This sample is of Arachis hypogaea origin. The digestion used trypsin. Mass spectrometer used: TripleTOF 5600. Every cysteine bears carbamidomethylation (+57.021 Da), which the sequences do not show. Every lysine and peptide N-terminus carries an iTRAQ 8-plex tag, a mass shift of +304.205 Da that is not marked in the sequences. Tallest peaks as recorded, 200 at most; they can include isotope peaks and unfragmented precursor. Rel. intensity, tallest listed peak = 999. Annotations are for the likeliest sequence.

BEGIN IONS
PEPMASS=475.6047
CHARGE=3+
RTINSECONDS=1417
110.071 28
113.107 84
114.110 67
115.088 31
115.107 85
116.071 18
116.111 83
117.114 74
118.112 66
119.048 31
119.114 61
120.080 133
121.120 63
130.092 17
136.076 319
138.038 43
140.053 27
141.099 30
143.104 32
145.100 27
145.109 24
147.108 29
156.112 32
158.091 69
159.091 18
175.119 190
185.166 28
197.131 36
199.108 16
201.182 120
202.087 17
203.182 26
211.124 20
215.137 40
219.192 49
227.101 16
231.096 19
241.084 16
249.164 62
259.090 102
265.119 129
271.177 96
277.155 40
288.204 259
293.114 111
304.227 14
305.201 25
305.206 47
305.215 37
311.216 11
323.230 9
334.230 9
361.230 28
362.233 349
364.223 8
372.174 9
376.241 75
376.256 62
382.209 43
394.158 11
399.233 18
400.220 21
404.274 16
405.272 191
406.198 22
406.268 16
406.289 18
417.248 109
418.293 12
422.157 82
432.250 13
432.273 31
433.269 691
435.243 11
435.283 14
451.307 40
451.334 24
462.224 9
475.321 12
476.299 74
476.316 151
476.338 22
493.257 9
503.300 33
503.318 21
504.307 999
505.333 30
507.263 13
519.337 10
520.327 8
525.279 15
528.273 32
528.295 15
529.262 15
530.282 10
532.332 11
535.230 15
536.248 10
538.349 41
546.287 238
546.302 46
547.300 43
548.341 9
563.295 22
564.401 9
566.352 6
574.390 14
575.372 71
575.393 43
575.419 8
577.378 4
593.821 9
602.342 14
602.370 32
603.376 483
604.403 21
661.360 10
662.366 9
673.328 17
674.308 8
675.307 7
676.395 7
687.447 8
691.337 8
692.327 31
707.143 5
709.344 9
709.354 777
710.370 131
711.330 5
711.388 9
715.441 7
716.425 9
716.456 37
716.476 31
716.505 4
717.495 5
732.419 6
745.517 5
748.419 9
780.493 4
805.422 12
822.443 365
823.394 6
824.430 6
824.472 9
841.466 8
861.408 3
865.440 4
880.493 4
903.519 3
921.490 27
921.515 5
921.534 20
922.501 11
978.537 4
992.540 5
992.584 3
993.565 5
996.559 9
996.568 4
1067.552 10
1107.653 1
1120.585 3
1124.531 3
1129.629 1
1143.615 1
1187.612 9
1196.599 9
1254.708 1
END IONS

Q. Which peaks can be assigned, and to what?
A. 175.12 y(1)+ +R, 288.20 y(2)+ +I, 417.25 y(3)+ +E, 546.29 y(4)+ +E, 709.35 y(5)+ +Y, 822.44 y(6)+ +I, 921.49 y(7)+ +V, 992.54 y(8)+ +A, 362.23 b(1)+ +G, 433.27 b(2)+ +A, 504.31 b(3)+ +A, 603.38 b(4)+ +V, 716.46 b(5)+ +I, 158.09 y(1)-NH3+, 271.18 y(2)-NH3+, 399.23 y(3)-H2O+, 400.22 y(3)-NH3+, 528.27 y(4)-H2O+, 529.26 y(4)-NH3+, 691.34 y(5)-H2O+, 692.33 y(5)-NH3+, 805.42 y(6)-NH3+, 405.27 a(2)+, 231.10 int. EE-CO, 241.08 int. EE-H2O, 259.09 int. EE, 265.12 int. YE-CO, 277.16 int. IY, 293.11 int. YE, 372.17 int. EEI, 406.20 int. IYE, 422.16 int. YEE, 136.08 Y immonium, 305.22 intact tag, 113.11 tag reporter, 114.11 tag reporter, 115.11 tag reporter, 116.11 tag reporter, 117.11 tag reporter, 118.11 tag reporter, 119.11 tag reporter, 121.12 tag reporter, 922.50 y(7)+ iso1

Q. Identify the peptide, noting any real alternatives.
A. GAAVIYEEIR 99%